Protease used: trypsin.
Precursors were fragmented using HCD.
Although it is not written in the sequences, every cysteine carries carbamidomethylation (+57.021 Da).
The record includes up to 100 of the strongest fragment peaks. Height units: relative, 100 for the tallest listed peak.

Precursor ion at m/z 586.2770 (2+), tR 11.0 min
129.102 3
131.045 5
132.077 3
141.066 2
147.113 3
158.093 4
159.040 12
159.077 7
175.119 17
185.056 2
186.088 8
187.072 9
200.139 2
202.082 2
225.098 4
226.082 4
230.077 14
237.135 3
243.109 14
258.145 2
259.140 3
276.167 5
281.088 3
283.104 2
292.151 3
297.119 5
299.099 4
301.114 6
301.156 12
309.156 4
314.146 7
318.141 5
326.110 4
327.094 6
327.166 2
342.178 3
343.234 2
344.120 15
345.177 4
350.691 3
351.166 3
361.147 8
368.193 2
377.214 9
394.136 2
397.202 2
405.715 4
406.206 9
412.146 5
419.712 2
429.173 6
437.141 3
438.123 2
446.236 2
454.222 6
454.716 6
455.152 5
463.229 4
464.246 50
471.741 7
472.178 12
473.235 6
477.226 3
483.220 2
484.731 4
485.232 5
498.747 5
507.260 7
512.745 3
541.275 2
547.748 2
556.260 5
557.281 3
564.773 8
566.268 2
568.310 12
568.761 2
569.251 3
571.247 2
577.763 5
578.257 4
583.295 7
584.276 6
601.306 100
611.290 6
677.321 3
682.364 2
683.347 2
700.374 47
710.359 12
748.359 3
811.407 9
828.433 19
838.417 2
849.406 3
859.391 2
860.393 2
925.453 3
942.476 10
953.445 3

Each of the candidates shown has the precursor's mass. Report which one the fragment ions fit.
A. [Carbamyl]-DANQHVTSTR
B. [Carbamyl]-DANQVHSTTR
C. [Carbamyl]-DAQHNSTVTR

Best fit: B
b and y ion matches: 13 for A, 17 for B and 7 for C.

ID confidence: near certain
Peak labels:
* 175.119 = y1 +R
* 276.167 = y2 +T
* 377.214 = y3 +T
* 464.246 = y4 +S
* 601.306 = y5 +H
* 301.156 = y5^2
* 700.374 = y6 +V
* 350.691 = y6^2
* 828.433 = y7 +Q
* 942.476 = y8 +N
* 471.741 = y8^2
* 507.260 = y9^2 +A
* 159.040 = b1 +[Carbamyl]-D
* 230.077 = b2 +A
* 344.120 = b3 +N
* 472.178 = b4 +Q
* 571.247 = b5 +V
* 158.093 = y1-NH3
* 259.140 = y2-NH3
* 446.236 = y4-H2O
* 583.295 = y5-H2O
* 584.276 = y5-NH3
* 292.151 = y5-H2O^2
* 682.364 = y6-H2O
* 683.347 = y6-NH3
* 342.178 = y6-NH3^2
* 811.407 = y7-NH3
* 405.715 = y7-H2O^2
* 406.206 = y7-NH3^2
* 925.453 = y8-NH3
* 463.229 = y8-NH3^2
* 498.747 = y9-NH3^2
* 326.110 = b3-H2O
* 327.094 = b3-NH3
* 455.152 = b4-NH3
* 131.045 = a1
* 202.082 = a2
* 577.763 = prec-NH3^2
* 186.088 = internal-AN
* 225.098 = internal-HS
* 237.135 = internal-VH
* 243.109 = internal-NQ
* 314.146 = internal-ANQ